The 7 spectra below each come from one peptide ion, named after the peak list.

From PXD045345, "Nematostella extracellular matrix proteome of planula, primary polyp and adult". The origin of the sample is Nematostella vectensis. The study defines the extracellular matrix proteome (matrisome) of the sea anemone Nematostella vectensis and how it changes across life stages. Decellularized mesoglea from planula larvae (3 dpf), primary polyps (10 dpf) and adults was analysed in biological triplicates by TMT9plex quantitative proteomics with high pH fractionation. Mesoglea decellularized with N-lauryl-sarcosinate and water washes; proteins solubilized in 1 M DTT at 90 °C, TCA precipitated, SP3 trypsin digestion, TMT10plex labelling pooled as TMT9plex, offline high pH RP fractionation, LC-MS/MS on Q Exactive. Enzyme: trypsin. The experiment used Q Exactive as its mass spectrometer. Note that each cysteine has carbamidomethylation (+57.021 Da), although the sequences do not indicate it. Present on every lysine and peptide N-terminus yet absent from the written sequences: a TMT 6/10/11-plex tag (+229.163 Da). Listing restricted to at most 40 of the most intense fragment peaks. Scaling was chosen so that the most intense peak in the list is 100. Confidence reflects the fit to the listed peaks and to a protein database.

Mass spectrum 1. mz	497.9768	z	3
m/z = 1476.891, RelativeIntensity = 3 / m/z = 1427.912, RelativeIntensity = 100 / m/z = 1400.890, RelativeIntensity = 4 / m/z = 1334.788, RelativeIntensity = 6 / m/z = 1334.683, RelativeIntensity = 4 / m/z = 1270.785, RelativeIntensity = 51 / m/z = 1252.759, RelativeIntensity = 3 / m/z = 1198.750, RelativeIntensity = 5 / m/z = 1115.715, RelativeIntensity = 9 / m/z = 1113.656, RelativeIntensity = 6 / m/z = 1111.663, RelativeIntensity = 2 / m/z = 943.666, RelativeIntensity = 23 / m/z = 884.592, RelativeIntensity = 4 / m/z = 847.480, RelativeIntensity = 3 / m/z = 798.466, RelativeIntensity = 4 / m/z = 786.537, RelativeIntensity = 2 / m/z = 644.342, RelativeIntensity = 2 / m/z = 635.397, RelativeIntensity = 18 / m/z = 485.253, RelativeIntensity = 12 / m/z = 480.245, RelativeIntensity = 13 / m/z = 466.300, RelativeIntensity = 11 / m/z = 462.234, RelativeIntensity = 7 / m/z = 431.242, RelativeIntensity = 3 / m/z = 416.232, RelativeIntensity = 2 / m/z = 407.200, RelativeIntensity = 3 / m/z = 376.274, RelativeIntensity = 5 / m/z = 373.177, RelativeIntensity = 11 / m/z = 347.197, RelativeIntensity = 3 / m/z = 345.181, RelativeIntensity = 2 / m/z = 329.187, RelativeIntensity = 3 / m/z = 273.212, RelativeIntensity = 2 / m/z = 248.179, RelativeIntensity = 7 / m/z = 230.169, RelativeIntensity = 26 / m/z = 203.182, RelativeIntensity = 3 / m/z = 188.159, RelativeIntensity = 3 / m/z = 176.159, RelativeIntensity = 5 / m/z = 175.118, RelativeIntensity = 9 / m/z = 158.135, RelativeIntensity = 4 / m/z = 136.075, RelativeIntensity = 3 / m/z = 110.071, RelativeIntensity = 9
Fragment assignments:
- 376.274: y1+ +K
- 943.666: y4+ +LKP
- 1115.715: y6+ +GD
- 485.253: b3-CH4SO+
- 230.169: whole tag
Proposed peptides:
  M(ox)GDLKPK, 90%
PTMs: oxidation on M1
Theoretical neutral mass: 1490.9099 Da
Protein's organism: Nematostella vectensis
Measured neutral mass: 1490.909 Da

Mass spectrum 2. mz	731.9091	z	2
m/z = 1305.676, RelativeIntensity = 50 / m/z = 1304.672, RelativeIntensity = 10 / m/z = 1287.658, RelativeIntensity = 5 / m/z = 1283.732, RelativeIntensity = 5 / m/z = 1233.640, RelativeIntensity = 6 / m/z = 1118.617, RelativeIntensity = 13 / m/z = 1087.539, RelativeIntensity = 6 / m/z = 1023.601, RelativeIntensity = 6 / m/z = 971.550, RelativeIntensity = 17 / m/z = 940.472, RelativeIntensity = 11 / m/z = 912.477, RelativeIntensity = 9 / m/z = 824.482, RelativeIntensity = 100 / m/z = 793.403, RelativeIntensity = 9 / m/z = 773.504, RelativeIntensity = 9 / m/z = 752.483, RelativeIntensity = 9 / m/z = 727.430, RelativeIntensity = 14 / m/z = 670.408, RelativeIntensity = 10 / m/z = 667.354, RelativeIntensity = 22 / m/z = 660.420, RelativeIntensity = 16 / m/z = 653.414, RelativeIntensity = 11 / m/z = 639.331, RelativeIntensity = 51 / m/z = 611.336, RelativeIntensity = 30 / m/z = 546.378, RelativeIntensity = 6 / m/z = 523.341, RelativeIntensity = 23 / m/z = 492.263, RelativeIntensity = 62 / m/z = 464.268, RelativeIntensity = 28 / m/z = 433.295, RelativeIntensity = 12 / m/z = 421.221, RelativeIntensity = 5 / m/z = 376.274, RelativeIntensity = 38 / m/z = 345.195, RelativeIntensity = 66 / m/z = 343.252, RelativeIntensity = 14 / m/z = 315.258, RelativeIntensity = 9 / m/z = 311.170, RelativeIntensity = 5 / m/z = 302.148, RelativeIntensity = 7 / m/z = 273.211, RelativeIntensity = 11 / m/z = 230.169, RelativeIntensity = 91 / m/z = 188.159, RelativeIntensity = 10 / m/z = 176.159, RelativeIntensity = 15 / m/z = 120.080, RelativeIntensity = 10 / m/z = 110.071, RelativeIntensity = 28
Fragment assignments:
- 376.274: y1+ +K
- 523.341: y2+ +F
- 670.408: y3+ +F
- 727.430: y4+ +G
- 824.482: y5+ +P
- 971.550: y6+ +F
- 1118.617: y7+ +F
- 345.195: b1+ +D
- 492.263: b2+ +F
- 639.331: b3+ +F
- 793.403: b5+ +PG
- 940.472: b6+ +F
- 1087.539: b7+ +F
- 464.268: a2+
- 611.336: a3+
- 912.477: a6+
- 302.148: internal FPG
- 120.080: immonium F
- 230.169: whole tag
Proposed peptides:
  DFFPGFFK, 99%
PTMs: only the fixed ones
Theoretical neutral mass: 1461.8062 Da
Protein's organism: Nematostella vectensis
Measured neutral mass: 1461.804 Da

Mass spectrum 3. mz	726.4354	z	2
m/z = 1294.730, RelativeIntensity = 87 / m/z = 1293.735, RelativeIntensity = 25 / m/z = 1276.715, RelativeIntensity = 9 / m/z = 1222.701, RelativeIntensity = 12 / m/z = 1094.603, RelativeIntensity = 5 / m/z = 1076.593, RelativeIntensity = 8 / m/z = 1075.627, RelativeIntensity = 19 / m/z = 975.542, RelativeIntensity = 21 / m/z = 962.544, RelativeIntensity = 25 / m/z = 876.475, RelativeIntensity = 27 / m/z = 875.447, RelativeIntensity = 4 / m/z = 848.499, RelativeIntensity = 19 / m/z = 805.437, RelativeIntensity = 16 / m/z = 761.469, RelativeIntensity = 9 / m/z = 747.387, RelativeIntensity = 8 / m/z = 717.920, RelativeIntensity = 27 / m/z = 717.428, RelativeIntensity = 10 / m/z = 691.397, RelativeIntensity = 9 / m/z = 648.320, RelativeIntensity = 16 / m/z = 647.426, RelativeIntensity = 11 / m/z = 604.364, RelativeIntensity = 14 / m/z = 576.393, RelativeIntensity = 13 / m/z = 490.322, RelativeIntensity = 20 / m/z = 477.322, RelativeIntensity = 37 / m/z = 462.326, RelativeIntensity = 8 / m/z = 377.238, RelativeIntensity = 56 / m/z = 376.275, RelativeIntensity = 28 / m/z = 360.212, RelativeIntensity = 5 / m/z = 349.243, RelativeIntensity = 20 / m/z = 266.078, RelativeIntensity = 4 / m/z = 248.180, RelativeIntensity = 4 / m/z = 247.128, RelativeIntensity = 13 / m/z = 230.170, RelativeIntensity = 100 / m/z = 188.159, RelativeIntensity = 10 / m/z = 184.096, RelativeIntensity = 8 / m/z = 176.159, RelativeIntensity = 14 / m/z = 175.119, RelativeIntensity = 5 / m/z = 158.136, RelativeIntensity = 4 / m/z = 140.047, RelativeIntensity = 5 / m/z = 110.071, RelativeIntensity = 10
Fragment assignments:
- 376.275: y1+ +K
- 477.322: y2+ +T
- 576.393: y3+ +V
- 647.426: y4+ +A
- 761.469: y5+ +N
- 848.499: y6+ +S
- 962.544: y7+ +N
- 1075.627: y8+ +I
- 377.238: b1+ +F
- 490.322: b2+ +I
- 604.364: b3+ +N
- 691.397: b4+ +S
- 805.437: b5+ +N
- 876.475: b6+ +A
- 975.542: b7+ +V
- 1076.593: b8+ +T
- 349.243: a1+
- 462.326: a2+
- 717.428: prec-H2O++
- 717.920: prec-NH3++
- 230.170: whole tag
Proposed peptides:
  FINSNAVTK, 99%
PTMs: only the fixed ones
Theoretical neutral mass: 1450.8550 Da
Protein's organism: Nematostella vectensis
Measured neutral mass: 1450.856 Da

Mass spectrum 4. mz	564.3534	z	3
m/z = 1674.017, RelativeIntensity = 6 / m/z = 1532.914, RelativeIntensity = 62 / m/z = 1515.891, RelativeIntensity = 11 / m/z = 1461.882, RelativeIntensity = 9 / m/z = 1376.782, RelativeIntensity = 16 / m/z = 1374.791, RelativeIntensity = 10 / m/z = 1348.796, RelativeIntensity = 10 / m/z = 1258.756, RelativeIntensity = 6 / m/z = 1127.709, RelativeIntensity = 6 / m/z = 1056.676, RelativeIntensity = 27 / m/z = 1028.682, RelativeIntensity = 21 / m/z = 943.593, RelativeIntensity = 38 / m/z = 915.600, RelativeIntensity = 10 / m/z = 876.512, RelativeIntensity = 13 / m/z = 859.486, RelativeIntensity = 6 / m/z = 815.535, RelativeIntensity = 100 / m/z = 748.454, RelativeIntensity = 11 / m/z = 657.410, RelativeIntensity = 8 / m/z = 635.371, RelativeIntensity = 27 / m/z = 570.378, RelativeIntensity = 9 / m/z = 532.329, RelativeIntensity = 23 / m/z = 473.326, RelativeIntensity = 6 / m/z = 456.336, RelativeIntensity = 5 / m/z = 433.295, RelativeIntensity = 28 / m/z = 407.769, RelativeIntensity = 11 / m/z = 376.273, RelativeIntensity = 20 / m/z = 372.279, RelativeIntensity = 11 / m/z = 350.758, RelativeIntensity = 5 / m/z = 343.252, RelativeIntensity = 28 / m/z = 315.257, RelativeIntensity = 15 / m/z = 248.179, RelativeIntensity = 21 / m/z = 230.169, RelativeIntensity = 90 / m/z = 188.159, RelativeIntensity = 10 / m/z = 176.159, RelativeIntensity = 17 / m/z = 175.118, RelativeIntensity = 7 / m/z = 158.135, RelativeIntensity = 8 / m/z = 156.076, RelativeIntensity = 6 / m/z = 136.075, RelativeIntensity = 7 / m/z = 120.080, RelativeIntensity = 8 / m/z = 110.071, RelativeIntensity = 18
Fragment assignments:
- 376.273: y1+ +K
- 433.295: y2+ +G
- 635.371: y4+ +AM
- 748.454: y5+ +L
- 876.512: y6+ +Q
- 1348.796: y8+ +KD
- 343.252: b1+ +L
- 350.758: b2++ +K
- 815.535: b3+ +D
- 943.593: b4+ +Q
- 1056.676: b5+ +L
- 1127.709: b6+ +A
- 1258.756: b7+ +M
- 859.486: y6-NH3+
- 315.257: a1+
- 915.600: a4+
- 1028.682: a5+
- 230.169: whole tag
Proposed peptides:
  LKDQLAMGK, 99%
PTMs: only the fixed ones
Theoretical neutral mass: 1690.0420 Da
Protein's organism: Nematostella vectensis
Measured neutral mass: 1690.038 Da

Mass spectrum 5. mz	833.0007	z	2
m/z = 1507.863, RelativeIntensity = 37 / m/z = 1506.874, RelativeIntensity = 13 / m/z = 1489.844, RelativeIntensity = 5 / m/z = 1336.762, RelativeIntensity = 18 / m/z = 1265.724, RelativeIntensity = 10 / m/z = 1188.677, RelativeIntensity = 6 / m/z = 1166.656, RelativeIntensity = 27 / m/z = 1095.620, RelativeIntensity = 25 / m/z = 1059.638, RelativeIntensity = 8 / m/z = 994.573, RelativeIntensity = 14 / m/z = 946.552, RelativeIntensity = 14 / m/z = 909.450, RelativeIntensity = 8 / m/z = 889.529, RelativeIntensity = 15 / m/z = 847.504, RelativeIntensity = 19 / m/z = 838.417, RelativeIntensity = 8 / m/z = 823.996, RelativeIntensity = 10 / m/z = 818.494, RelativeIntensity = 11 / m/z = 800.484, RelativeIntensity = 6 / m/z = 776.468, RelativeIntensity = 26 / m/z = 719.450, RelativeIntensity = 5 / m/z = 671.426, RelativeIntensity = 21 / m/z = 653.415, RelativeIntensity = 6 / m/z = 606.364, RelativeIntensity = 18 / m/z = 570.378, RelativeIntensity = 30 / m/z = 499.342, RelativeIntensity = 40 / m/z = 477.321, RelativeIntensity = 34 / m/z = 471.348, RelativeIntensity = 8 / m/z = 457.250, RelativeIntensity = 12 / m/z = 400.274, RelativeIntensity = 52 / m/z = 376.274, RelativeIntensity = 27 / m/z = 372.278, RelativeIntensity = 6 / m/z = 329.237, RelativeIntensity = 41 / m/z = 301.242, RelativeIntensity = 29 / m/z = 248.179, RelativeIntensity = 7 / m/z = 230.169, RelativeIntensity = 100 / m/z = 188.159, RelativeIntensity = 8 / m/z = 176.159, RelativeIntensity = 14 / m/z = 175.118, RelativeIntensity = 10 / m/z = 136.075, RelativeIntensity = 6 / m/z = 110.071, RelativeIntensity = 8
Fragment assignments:
- 376.274: y1+ +K
- 477.321: y2+ +T
- 606.364: y3+ +E
- 719.450: y4+ +I
- 776.468: y5+ +G
- 847.504: y6+ +A
- 994.573: y7+ +F
- 1095.620: y8+ +T
- 1166.656: y9+ +A
- 1265.724: y10+ +V
- 1336.762: y11+ +A
- 329.237: b1+ +V
- 400.274: b2+ +A
- 499.342: b3+ +V
- 570.378: b4+ +A
- 671.426: b5+ +T
- 818.494: b6+ +F
- 889.529: b7+ +A
- 946.552: b8+ +G
- 1059.638: b9+ +I
- 1188.677: b10+ +E
- 653.415: b5-H2O+
- 800.484: b6-H2O+
- 301.242: a1+
- 372.278: a2+
- 471.348: a3+
- 823.996: prec-H2O++
- 230.169: whole tag
Proposed peptides:
  VAVATFAGIETK, 99%
PTMs: only the fixed ones
Theoretical neutral mass: 1663.9915 Da
Protein's organism: Nematostella vectensis
Measured neutral mass: 1663.987 Da

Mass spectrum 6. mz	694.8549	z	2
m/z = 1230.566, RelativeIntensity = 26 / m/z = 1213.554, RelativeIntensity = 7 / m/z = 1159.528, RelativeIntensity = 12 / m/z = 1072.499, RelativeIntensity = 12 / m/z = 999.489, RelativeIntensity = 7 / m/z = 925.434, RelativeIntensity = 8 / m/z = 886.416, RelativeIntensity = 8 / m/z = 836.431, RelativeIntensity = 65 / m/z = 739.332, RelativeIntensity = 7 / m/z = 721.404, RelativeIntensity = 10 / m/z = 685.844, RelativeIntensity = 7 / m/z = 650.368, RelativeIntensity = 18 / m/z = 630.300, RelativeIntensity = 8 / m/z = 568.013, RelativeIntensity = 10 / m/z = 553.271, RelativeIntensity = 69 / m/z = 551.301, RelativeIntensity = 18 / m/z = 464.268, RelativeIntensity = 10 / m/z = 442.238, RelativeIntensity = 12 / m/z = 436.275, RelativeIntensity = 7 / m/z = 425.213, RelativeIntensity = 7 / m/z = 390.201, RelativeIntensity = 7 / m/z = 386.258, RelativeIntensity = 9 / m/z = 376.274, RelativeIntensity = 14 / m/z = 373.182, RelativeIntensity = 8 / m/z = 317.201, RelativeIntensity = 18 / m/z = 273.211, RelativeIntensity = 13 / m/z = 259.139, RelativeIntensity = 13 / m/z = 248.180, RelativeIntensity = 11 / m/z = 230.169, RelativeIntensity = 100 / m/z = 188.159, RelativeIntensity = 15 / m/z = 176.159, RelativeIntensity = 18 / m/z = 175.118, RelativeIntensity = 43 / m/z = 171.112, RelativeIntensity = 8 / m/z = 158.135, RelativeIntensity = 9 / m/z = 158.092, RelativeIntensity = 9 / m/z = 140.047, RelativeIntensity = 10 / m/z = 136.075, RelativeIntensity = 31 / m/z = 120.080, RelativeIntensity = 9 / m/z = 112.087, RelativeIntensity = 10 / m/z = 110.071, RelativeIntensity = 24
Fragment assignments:
- 175.118: y1+ +R
- 553.271: y4+ +YNT
- 739.332: y6+ +AD
- 925.434: y8+ +SV
- 1072.499: y9+ +F
- 317.201: b1+ +S
- 464.268: b2+ +F
- 551.301: b3+ +S
- 650.368: b4+ +V
- 721.404: b5+ +A
- 836.431: b6+ +D
- 999.489: b7+ +Y
- 158.092: y1-NH3+
- 259.139: y2-NH3+
- 373.182: y3-NH3+
- 436.275: a2+
- 685.844: prec-H2O++
- 171.112: internal VA
- 112.087: immonium R-NH3
- 120.080: immonium F
- 136.075: immonium Y
- 230.169: whole tag
Proposed peptides:
  SFSVADYNTR, 99%
PTMs: only the fixed ones
Theoretical neutral mass: 1387.6935 Da
Protein's organism: Nematostella vectensis
Measured neutral mass: 1387.695 Da

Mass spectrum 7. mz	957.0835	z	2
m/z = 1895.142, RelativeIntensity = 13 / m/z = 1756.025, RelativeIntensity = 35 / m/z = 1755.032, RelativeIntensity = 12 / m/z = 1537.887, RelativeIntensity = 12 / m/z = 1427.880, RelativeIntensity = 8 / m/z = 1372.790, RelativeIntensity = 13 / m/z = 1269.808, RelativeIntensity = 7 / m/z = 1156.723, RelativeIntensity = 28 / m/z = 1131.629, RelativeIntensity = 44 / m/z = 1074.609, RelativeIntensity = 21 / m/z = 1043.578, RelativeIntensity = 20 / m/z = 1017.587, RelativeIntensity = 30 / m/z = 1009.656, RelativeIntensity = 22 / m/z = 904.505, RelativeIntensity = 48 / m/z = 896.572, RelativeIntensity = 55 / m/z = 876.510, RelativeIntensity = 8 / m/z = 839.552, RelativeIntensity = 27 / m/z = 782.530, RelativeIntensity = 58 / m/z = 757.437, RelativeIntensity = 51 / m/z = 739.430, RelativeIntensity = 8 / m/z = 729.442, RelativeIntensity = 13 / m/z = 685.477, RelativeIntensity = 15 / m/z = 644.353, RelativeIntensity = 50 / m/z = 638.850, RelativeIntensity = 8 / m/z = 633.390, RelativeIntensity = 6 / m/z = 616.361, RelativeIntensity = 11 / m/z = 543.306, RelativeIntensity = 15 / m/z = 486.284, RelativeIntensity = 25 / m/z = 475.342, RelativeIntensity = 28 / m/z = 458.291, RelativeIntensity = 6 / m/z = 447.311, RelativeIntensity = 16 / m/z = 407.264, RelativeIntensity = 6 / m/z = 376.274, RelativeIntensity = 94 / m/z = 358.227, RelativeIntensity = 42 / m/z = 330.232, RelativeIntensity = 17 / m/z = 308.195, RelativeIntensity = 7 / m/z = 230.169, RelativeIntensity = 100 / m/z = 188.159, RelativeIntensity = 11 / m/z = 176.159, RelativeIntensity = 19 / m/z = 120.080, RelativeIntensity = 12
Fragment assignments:
- 376.274: y1+ +K
- 475.342: y2+ +V
- 685.477: y4+ +PL
- 782.530: y5+ +P
- 839.552: y6+ +G
- 896.572: y7+ +G
- 1009.656: y8+ +L
- 1156.723: y9+ +F
- 1269.808: y10+ +I
- 1427.880: y12+ +GT
- 358.227: b1+ +Q
- 486.284: b2+ +Q
- 543.306: b3+ +G
- 644.353: b4+ +T
- 757.437: b5+ +I
- 904.505: b6+ +F
- 1017.587: b7+ +L
- 1074.609: b8+ +G
- 1131.629: b9+ +G
- 1537.887: b13+
- 739.430: b5-H2O+
- 330.232: a1+
- 458.291: a2+
- 616.361: a4+
- 729.442: a5+
- 876.510: a6+
- 308.195: internal PPL
- 407.264: internal PPLV
- 120.080: immonium F
- 230.169: whole tag
Proposed peptides:
  QQGTIFLGGPPLVK, 99%
PTMs: only the fixed ones
Theoretical neutral mass: 1912.1552 Da
Protein's organism: Nematostella vectensis
Measured neutral mass: 1912.152 Da